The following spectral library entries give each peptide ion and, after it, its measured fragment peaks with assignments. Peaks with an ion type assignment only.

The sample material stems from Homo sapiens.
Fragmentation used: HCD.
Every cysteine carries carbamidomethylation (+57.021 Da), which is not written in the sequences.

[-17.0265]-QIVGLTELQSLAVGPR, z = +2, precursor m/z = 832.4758
175.119 ... 8 (y1)
185.165 ... 9 (int IV-CO)
197.129 ... 15 (a2)
213.161 ... 6 (int IV)
242.150 ... 7 (int LQ)
254.149 ... 9 (int VGP)
272.170 ... 6 (y2)
324.192 ... 35 (b3)
329.193 ... 71 (y3)
353.219 ... 19 (a4)
381.213 ... 91 (b4)
428.262 ... 19 (y4)
466.302 ... 9 (a5)
494.298 ... 20 (b5)
499.302 ... 35 (y5)
577.334 ... 32 (b6-H2O)
595.342 ... 24 (b6)
612.384 ... 24 (y6)
699.416 ... 56 (y7)
706.375 ... 32 (b7-H2O)
823.469 ... 7 (precursor-H2O²⁺)
827.472 ... 72 (y8)
940.556 ... 73 (y9)
1069.596 ... 54 (y10)
1170.647 ... 100 (y11)
How sure: firm

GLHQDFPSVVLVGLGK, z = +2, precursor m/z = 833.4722
120.081 ... 36 (imm F)
129.102 ... 32 (y1-H2O)
147.113 ... 30 (y1)
204.135 ... 55 (y2)
223.155 ... 34 (int LH-CO)
251.151 ... 23 (int LH)
266.124 ... 32 (int HQ)
290.161 ... 57 (b3-H2O)
308.171 ... 99 (b3)
317.217 ... 24 (y3)
374.239 ... 100 (y4)
381.150 ... 20 (int HQD)
436.230 ... 33 (b4)
473.308 ... 42 (y5)
551.257 ... 55 (b5)
586.390 ... 40 (y6)
670.333 ... 25 (a6)
685.461 ... 21 (y7)
698.327 ... 58 (b6)
748.416 ... 63 (y14²⁺)
748.919 ... 83 (y14²⁺ M+1)
968.621 ... 67 (y10)
981.482 ... 30 (b9)
1080.547 ... 55 (b10)
1115.684 ... 29 (y11)
1230.710 ... 53 (y12)
1358.777 ... 34 (y13)
How sure: firm

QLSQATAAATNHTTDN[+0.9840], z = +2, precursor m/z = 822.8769
214.154 ... 100 (a2)
216.098 ... 36 (int SQ)
224.139 ... 28 (b2-H2O)
225.123 ... 28 (b2-NH3)
242.149 ... 69 (b2)
287.132 ... 11 (int SQA)
311.172 ... 15 (b3-H2O)
312.154 ... 10 (b3-NH3)
329.181 ... 38 (b3)
439.234 ... 13 (b4-H2O)
440.215 ... 51 (b4-NH3)
510.267 ... 16 (b5-H2O)
511.252 ... 38 (b5-NH3)
588.224 ... 40 (y5)
639.323 ... 14 (b13-H2O²⁺)
702.265 ... 29 (y6)
803.312 ... 58 (y7)
813.872 ... 73 (precursor-H2O²⁺)
874.352 ... 72 (y8)
945.397 ... 65 (y9)
1016.420 ... 53 (y10)
1099.455 ... 10 (y11-H2O)
1117.476 ... 97 (y11)
1188.513 ... 68 (y12)
1299.558 ... 10 (y13-NH3)
1316.576 ... 13 (y13)
1386.578 ... 12 (y14-NH3)
1403.605 ... 67 (y14)
How sure: firm

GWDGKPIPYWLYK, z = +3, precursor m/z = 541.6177
129.102 ... 100 (y1-H2O)
130.087 ... 8 (y1-NH3)
136.076 ... 20 (imm Y)
147.113 ... 8 (y1)
159.092 ... 41 (imm W)
216.113 ... 94 (a2)
244.109 ... 53 (b2)
301.150 ... 9 (int DGK)
310.176 ... 17 (y2)
435.231 ... 23 (y6²⁺)
447.202 ... 29 (int PYW)
560.289 ... 23 (int IPYW)
609.339 ... 28 (y4)
723.349 ... 8 (int PYWLY)
772.408 ... 18 (y5)
869.453 ... 84 (y6)
1079.594 ... 62 (y8)
How sure: firm

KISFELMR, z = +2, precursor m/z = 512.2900
120.082 ... 32 (imm F)
158.093 ... 6 (y1-NH3)
175.120 ... 33 (y1)
289.134 ... 6 (y2-NH3)
419.245 ... 13 (y3)
477.236 ... 5 (int ISFE)
548.289 ... 6 (y4)
695.357 ... 12 (y5)
782.390 ... 100 (y6)
895.474 ... 34 (y7)
How sure: firm